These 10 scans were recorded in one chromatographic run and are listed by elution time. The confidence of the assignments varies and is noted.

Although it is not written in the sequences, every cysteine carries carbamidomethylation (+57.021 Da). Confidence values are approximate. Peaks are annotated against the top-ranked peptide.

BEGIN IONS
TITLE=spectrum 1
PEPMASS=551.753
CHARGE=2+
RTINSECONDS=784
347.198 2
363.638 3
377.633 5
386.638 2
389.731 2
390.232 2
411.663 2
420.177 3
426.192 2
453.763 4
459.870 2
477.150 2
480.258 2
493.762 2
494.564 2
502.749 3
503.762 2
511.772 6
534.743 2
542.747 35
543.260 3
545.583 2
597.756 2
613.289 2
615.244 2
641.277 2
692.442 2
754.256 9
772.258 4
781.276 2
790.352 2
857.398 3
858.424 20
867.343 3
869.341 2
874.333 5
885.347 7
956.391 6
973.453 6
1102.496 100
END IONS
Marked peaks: 1102.496: prec | 542.747: prec-H2O(2+) | 858.424: y6 | 754.256: b5-H2O | 885.347: b6 | 956.391: b7 | 973.453: y7 | 377.633: b5-H2O(2+) | 772.258: b5 | 867.343: b6-H2O | 641.277: internal-Y(ph)RQI | 386.638: b5(2+)
What it could be: {"EDY(ph)RQIAK": "99%"}
Intensity explained: 74%

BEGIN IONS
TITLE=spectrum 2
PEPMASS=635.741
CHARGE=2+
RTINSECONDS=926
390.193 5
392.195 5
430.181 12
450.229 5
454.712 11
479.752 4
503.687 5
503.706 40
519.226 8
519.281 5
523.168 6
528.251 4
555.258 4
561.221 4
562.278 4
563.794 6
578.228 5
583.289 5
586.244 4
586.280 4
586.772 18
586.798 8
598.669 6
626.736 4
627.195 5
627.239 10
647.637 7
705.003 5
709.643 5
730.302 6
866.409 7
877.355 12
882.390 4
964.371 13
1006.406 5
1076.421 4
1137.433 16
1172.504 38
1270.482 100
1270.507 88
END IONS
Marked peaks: 1270.482: prec | 503.706: y8(2+) | 627.239: y5 | 1006.406: y8 | 626.736: prec-H2O(2+)
What it could be: {"S(ph)PLEHSS(ph)PEK": "30%", "S(ph)PLEHS(ph)SPEK": "30%"}
These differ only in where the modification sits.

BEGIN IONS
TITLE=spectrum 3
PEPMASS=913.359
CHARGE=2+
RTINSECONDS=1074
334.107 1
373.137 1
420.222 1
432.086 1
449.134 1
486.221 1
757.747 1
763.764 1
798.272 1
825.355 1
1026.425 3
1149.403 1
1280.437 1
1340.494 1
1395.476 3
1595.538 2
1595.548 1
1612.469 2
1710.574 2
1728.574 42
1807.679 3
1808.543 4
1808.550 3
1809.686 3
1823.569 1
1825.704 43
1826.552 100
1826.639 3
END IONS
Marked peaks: 1825.704: prec | 1026.425: y10 | 486.221: b5 | 825.355: y8 | 373.137: b4 | 1340.494: y12 | 420.222: y4
What it could be: {"AGDELAY(ph)NSSSACASSR": "85%"}
Intensity explained: 22%

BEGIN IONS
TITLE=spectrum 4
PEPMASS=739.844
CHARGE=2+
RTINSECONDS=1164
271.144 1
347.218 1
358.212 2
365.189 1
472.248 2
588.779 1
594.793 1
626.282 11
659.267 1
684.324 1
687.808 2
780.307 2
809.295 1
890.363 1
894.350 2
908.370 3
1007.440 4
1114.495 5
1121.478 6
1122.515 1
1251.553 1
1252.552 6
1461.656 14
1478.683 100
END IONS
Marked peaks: 1478.683: prec | 626.282: y10(2+) | 1121.478: b9 | 1114.495: y9 | 1007.440: b8 | 908.370: b7 | 472.248: y4 | 358.212: y3 | 890.363: b7-H2O | 809.295: b6 | 1251.553: y10 | 365.189: b3
What it could be: {"NIHY(ph)NSVVNPNK": "99%"}
Intensity explained: 80%

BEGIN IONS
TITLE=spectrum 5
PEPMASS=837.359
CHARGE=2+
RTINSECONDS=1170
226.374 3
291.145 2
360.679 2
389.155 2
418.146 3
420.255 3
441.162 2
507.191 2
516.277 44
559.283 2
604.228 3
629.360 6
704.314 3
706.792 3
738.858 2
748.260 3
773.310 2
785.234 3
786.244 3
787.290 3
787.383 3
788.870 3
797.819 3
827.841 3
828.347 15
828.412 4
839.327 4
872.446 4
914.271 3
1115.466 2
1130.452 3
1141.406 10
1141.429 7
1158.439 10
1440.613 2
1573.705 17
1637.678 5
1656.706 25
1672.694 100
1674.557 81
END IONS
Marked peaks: 516.277: y5 | 828.347: prec-H2O(2+) | 1158.439: b9 | 1141.406: b9-NH3 | 629.360: y6 | 872.446: y8 | 785.234: b6-NH3 | 441.162: b4-NH3 | 1115.466: y9
What it could be: {"QAEETY(ph)ENIPGQSK": "90%"}
Intensity explained: 24%

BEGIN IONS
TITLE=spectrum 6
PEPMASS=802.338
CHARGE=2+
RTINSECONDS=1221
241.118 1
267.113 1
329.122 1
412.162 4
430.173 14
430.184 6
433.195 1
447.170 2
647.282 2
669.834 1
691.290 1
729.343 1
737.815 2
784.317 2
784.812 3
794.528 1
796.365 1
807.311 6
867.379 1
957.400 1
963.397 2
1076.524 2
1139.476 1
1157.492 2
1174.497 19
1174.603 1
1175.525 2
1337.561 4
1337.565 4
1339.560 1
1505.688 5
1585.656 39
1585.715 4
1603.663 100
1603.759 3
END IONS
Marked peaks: 1603.663: prec | 1174.497: y10 | 430.173: b3 | 807.311: y6 | 1337.561: y11 | 412.162: b3-H2O | 963.397: y8 | 647.282: y5 | 737.815: y12(2+)
What it could be: {"EHYPNGVCTVY(ph)GK": "98%"}
Intensity explained: 63%

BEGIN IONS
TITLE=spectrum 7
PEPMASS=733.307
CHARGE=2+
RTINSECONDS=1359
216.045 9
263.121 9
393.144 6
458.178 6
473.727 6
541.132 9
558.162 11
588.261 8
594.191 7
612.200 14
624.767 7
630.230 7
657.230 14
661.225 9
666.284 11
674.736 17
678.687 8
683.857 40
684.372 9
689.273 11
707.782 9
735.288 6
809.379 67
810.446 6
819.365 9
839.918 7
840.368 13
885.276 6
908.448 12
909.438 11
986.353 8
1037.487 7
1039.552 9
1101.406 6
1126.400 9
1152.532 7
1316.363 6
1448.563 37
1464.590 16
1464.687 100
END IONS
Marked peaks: 809.379: y8 | 657.230: b5 | 908.448: y9 | 558.162: b4 | 216.045: a1 | 541.132: b4-NH3 | 1037.487: y10 | 1101.406: b10
What it could be: {"Y(ph)ANEVNSDAGAFK": "90%"}
Intensity explained: 24%

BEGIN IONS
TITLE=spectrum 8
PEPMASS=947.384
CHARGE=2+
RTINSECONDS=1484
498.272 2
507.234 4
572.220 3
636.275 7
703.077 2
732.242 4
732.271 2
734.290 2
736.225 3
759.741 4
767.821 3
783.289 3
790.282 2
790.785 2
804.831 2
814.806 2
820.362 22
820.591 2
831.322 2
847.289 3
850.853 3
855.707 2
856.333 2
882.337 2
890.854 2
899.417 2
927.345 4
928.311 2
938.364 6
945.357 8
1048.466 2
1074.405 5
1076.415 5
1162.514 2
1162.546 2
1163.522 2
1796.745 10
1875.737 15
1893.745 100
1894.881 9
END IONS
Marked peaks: 1893.745: prec | 820.362: y7 | 945.357: b7 | 636.275: y5 | 938.364: prec-H2O(2+) | 1074.405: b8 | 732.242: b5 | 507.234: y4 | 927.345: b7-H2O | 783.289: y12(2+) | 831.322: y13-NH3(2+) | 1048.466: y9 | 1162.514: y10 | 1163.522: y10+i
What it could be: {"NTIY(ph)CNVEPSESNMR": "99%"}
Intensity explained: 66%

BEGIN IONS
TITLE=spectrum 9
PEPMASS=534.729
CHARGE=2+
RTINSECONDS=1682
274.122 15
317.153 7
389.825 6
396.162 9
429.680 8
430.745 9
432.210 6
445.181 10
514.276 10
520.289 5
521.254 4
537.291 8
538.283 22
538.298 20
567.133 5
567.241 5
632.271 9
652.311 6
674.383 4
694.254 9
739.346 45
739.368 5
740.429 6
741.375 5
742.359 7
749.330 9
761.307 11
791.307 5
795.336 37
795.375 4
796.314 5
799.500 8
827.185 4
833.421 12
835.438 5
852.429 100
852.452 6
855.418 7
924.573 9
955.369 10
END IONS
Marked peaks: 795.336: y5 | 274.122: b2 | 955.369: y6 | 632.271: y4
What it could be: {"LCYY(ph)IEK": "90%"}
Intensity explained: 15%

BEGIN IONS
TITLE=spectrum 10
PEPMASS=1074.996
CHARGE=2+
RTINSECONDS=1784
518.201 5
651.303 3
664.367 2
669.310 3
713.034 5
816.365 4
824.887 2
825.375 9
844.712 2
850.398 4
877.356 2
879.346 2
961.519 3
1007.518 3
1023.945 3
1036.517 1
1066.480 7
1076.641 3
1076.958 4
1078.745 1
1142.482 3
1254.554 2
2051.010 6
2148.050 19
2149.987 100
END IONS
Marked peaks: 1066.480: prec-NH3(2+) | 518.201: y3 | 816.365: y13-NH3(2+) | 1007.518: b10 | 651.303: b7-H2O | 1142.482: y8 | 669.310: b7 | 824.887: y13(2+) | 877.356: y6
What it could be: {"LGQSDPAPLQHQMDIY(ph)QK": "90%"}
Intensity explained: 16%

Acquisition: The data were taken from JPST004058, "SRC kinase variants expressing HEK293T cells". The analysed material came from Homo sapiens. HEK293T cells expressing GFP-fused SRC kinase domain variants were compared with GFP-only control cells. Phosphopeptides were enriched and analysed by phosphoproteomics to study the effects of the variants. Experimental condition: strain: HEK293T; material: cell lysate; extract: TiO2 phosphopeptide enrichment. Cleavage enzyme: trypsin.